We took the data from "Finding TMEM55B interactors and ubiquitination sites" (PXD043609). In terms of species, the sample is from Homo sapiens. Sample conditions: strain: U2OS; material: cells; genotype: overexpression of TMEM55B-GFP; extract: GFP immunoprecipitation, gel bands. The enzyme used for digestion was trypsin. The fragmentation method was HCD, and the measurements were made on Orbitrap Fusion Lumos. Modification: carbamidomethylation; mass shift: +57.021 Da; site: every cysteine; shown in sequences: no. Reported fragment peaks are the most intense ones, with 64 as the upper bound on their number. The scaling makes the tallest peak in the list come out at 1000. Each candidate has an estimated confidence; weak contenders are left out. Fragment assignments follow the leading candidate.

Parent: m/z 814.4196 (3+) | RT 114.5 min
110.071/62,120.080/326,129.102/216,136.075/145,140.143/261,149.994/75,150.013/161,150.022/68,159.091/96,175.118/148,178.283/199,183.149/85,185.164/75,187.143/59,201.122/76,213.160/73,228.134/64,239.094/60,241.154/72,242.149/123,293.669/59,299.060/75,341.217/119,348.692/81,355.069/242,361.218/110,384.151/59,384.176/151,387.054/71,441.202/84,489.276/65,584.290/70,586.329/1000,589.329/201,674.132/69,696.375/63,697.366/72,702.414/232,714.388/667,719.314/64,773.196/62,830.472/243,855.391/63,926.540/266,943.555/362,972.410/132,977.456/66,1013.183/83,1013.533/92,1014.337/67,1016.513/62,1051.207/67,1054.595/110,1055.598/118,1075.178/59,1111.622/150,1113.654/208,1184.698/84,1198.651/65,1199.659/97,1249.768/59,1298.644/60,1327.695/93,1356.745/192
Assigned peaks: [(175.118, "y1"), (361.218, "y3"), (589.329, "y5"), (702.414, "y6"), (830.472, "y7"), (943.555, "y8"), (1113.654, "y10"), (1184.698, "y11"), (1356.745, "y13"), (384.176, "b3"), (584.290, "b5"), (972.410, "b8"), (241.154, "a2"), (242.149, "int AGI"), (341.217, "int QLV")]
Candidates, best first:
1) [+26.0157]-ELDLSNNCLGDAGILQLVESVR (confidence 0.85)
Calculated mass: 2440.2268 Da; Species: Homo sapiens; Residues whose order the peaks leave open: E1-D3, L4-S5, N6-C8, G10-D11, G13-I14, V18-E19, S20-V21